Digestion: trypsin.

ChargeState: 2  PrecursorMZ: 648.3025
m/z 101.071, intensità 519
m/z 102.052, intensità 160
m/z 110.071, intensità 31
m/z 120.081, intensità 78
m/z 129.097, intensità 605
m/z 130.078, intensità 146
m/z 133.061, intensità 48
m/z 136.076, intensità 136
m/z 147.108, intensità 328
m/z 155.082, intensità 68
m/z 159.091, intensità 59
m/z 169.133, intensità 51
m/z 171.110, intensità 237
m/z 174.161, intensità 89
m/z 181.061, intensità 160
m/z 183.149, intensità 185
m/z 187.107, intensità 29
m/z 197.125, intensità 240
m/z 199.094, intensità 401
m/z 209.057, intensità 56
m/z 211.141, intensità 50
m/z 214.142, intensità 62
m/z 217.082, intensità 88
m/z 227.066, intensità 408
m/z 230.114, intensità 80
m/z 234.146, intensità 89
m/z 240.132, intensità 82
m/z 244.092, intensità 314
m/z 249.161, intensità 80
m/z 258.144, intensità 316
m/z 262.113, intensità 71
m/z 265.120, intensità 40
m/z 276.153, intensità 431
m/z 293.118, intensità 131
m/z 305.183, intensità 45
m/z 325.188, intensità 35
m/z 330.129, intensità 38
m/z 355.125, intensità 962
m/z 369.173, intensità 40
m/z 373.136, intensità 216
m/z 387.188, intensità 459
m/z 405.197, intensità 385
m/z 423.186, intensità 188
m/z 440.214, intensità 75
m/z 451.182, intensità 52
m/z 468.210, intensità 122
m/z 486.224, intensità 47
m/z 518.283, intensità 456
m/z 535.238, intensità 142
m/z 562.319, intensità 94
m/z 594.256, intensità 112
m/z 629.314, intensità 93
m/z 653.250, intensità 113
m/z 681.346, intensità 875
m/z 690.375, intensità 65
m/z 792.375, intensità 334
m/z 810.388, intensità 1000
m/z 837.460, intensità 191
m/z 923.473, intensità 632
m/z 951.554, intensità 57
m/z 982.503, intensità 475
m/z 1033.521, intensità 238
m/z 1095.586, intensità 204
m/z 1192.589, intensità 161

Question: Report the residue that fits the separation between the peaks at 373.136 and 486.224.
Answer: gap=113.088; residue=leucine or isoleucine (L/I); residue mass=113.084

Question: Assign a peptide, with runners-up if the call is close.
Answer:
- EDQLEYLEEK (0.99)

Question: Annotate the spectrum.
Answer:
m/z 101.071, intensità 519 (immonium Q)
m/z 102.052, intensità 160 (none)
m/z 110.071, intensità 31 (none)
m/z 120.081, intensità 78 (none)
m/z 129.097, intensità 605 (none)
m/z 130.078, intensità 146 (none)
m/z 133.061, intensità 48 (none)
m/z 136.076, intensità 136 (immonium Y)
m/z 147.108, intensità 328 (none)
m/z 155.082, intensità 68 (none)
m/z 159.091, intensità 59 (none)
m/z 169.133, intensità 51 (none)
m/z 171.110, intensità 237 (none)
m/z 174.161, intensità 89 (none)
m/z 181.061, intensità 160 (none)
m/z 183.149, intensità 185 (none)
m/z 187.107, intensità 29 (none)
m/z 197.125, intensità 240 (none)
m/z 199.094, intensità 401 (none)
m/z 209.057, intensità 56 (none)
m/z 211.141, intensità 50 (none)
m/z 214.142, intensità 62 (none)
m/z 217.082, intensità 88 (a2)
m/z 227.066, intensità 408 (b2-H2O)
m/z 230.114, intensità 80 (none)
m/z 234.146, intensità 89 (none)
m/z 240.132, intensità 82 (none)
m/z 244.092, intensità 314 (int. DQ)
m/z 249.161, intensità 80 (none)
m/z 258.144, intensità 316 (y2-H2O)
m/z 262.113, intensità 71 (none)
m/z 265.120, intensità 40 (none)
m/z 276.153, intensità 431 (y2)
m/z 293.118, intensità 131 (none)
m/z 305.183, intensità 45 (none)
m/z 325.188, intensità 35 (none)
m/z 330.129, intensità 38 (none)
m/z 355.125, intensità 962 (b3-H2O)
m/z 369.173, intensità 40 (none)
m/z 373.136, intensità 216 (b3)
m/z 387.188, intensità 459 (y3-H2O)
m/z 405.197, intensità 385 (y3)
m/z 423.186, intensità 188 (none)
m/z 440.214, intensità 75 (none)
m/z 451.182, intensità 52 (none)
m/z 468.210, intensità 122 (b4-H2O)
m/z 486.224, intensità 47 (b4)
m/z 518.283, intensità 456 (y4)
m/z 535.238, intensità 142 (int. EYLE)
m/z 562.319, intensità 94 (none)
m/z 594.256, intensità 112 (none)
m/z 629.314, intensità 93 (none)
m/z 653.250, intensità 113 (none)
m/z 681.346, intensità 875 (y5)
m/z 690.375, intensità 65 (none)
m/z 792.375, intensità 334 (y6-H2O)
m/z 810.388, intensità 1000 (y6)
m/z 837.460, intensità 191 (none)
m/z 923.473, intensità 632 (y7)
m/z 951.554, intensità 57 (none)
m/z 982.503, intensità 475 (none)
m/z 1033.521, intensità 238 (y8-H2O)
m/z 1095.586, intensità 204 (none)
m/z 1192.589, intensità 161 (none)

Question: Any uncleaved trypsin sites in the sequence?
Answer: There are none.

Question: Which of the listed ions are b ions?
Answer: b3 and b4.

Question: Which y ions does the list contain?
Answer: y2, y3, y4, y5, y6 and y7.